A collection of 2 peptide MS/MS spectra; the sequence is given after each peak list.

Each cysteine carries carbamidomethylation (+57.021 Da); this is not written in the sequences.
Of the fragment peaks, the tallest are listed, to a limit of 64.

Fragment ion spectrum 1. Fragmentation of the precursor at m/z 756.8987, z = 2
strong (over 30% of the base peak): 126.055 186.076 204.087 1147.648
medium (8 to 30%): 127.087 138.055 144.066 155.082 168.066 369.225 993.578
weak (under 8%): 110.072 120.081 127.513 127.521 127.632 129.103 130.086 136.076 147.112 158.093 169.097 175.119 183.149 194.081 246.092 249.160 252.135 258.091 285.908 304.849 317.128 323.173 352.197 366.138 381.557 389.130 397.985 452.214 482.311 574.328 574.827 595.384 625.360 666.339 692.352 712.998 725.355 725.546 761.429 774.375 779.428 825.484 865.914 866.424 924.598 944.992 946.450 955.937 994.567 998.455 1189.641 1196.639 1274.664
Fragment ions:
m/z 175.119: y1 +R
m/z 369.225: y3 +PP
m/z 482.311: y4 +L
m/z 595.384: y5 +L
m/z 825.484: y7 +ET
m/z 993.578: y9 +PA
m/z 155.082: b2 +GP
m/z 252.135: b3 +P
m/z 323.173: b4 +A
m/z 452.214: b5 +E
m/z 666.339: b7 +TL
m/z 779.428: b8 +L
m/z 158.093: y1-NH3
m/z 352.197: y3-NH3
m/z 761.429: b8-H2O
m/z 127.087: a2
m/z 138.055: ox HexNAc fragment
m/z 144.066: ox HexNAc fragment
m/z 168.066: ox HexNAc-2H2O
m/z 186.076: ox HexNAc-H2O
m/z 204.087: ox HexNAc
m/z 366.138: ox HexHexNAc
m/z 574.328: Y0++
m/z 1147.648: Y0
m/z 169.097: internal PA
m/z 625.360: internal PAETLL
m/z 574.827: Y0++ 13C
Plausible peptides:
  GPPAET(O-HexNAc1Hex1)LLPPR	90%
PTMs: O-linked sugar of composition HexNAc1Hex1 on T6; Monoisotopic mass: 1511.7719 Da; Order taken from the database: G1-P2

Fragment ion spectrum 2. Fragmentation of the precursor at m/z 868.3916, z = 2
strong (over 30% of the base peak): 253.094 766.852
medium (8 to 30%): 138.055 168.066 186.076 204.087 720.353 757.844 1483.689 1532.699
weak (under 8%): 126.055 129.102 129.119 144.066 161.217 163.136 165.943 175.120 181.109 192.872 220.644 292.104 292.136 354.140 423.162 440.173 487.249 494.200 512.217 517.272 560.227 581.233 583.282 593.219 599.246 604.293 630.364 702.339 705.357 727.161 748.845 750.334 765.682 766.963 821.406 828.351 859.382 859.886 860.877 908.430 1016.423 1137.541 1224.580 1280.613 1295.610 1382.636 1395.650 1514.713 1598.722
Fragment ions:
m/z 175.120: y1 +R
m/z 517.272: y5
m/z 705.357: y7 +ST
m/z 1280.613: y13
m/z 1395.650: y14 +D
m/z 253.094: b2 +HD
m/z 354.140: b3 +T
m/z 512.217: b5 +SA
m/z 599.246: b6 +S
m/z 828.351: b8 +TQ
m/z 1016.423: b10 +ST
m/z 423.162: b4-H2O
m/z 494.200: b5-H2O
m/z 581.233: b6-H2O
m/z 138.055: ox HexNAc fragment
m/z 144.066: ox HexNAc fragment
m/z 168.066: ox HexNAc-2H2O
m/z 186.076: ox HexNAc-H2O
m/z 204.087: ox HexNAc
m/z 766.852: Y0++
m/z 1532.699: Y0
Plausible peptides:
  HDTSASTQSTPASSR + O-linked sugar of composition HexNAc1 (+203.079 Da) (site open)	90%

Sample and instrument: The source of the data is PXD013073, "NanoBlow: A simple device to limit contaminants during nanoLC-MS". Species sampled: Mus musculus. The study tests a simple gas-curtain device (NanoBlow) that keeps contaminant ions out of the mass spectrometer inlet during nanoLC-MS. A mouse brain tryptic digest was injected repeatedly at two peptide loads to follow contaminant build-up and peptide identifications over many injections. Whole mouse brain lysed in SDC, reduced/alkylated, trypsin digested, HLB-SPE cleanup; Easy-nLC 1000 with 7 cm C18-AQ column, 12 or 120 min gradients, Q Exactive positive mode, top-15 DDA HCD. Digested with trypsin. The instrument in this experiment was Q Exactive; ions were fragmented by HCD.